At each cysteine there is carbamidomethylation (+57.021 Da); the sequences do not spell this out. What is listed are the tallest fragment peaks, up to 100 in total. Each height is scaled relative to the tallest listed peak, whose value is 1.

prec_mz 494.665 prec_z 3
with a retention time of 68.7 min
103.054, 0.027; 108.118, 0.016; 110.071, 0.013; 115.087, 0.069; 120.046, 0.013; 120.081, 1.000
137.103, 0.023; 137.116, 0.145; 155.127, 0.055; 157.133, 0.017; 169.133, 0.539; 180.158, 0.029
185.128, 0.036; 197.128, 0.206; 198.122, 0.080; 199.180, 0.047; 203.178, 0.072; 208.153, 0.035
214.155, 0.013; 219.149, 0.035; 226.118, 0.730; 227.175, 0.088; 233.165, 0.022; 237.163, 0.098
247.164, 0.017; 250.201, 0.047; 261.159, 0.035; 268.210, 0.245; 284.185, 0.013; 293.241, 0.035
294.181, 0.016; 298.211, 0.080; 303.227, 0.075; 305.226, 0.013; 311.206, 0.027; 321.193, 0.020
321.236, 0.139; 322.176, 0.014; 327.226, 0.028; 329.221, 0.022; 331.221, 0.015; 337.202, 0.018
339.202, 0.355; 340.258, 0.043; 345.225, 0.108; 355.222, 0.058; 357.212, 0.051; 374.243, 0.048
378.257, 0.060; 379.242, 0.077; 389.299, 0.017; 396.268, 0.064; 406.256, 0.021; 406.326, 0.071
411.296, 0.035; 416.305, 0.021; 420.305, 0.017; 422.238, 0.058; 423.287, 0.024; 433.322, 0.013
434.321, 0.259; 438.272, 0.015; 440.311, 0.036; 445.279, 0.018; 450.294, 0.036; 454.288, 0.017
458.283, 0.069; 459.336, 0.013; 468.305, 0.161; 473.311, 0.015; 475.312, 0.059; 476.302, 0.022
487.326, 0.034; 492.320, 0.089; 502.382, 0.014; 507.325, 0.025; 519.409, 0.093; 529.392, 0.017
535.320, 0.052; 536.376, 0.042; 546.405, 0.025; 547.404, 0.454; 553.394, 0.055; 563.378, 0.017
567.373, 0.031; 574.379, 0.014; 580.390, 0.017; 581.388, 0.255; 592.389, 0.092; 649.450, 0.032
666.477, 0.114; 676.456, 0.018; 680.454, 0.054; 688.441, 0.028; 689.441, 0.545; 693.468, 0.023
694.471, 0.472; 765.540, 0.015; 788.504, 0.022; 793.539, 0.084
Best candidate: K(+8)AIIIFVPVPQLK(+8)
Match probability: 99%
Also possible: none found
Modified residues: a heavy SILAC label on K1 and a heavy SILAC label on K13; Theoretical neutral mass: 1480.9716 Da; Intensity explained: 79%; Cleavages seen: 11 of 12; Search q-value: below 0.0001; Organism: Homo sapiens
Peak assignments: 120.081 -> Imm-F, 137.116 -> y1-H2O, 155.127 -> y1, 157.133 -> internal AI-CO, 169.133 -> internal VP-CO, 180.158 -> a2, 185.128 -> internal AI, 197.128 -> internal VP, 198.122 -> internal PQ-CO, 199.180 -> internal II-CO, 208.153 -> b2, 226.118 -> internal PQ, 227.175 -> internal II, 233.165 -> internal IF-CO, 247.164 -> y4 2+, 250.201 -> y2-H2O, 261.159 -> internal IF, 268.210 -> y2, 293.241 -> a3, 294.181 -> internal PVP, 298.211 -> internal AII, 303.227 -> b3-H2O, 321.236 -> b3, 339.202 -> internal PQL, 340.258 -> internal III, 345.225 -> y6 2+, 374.243 -> internal IIF, 378.257 -> y3-H2O, 379.242 -> y3-NH3, 396.268 -> y3, 406.326 -> a4, 411.296 -> internal AIII, 422.238 -> internal PVPQ, 434.321 -> b4, 438.272 -> internal VPQL, 473.311 -> internal IIFV, 475.312 -> y4-H2O, 487.326 -> internal IIIF, 519.409 -> a5, 529.392 -> b5-H2O, 535.320 -> internal PVPQL, 547.404 -> b5, 592.389 -> y5, 666.477 -> a6, 676.456 -> b6-H2O, 689.441 -> y6, 694.471 -> b6, 765.540 -> a7, 788.504 -> y7, 793.539 -> b7

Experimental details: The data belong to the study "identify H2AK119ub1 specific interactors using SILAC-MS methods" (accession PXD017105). Species of origin: Homo sapiens. The enzyme used for digestion was trypsin. Acquisition details: instrument Q Exactive, fragmentation HCD.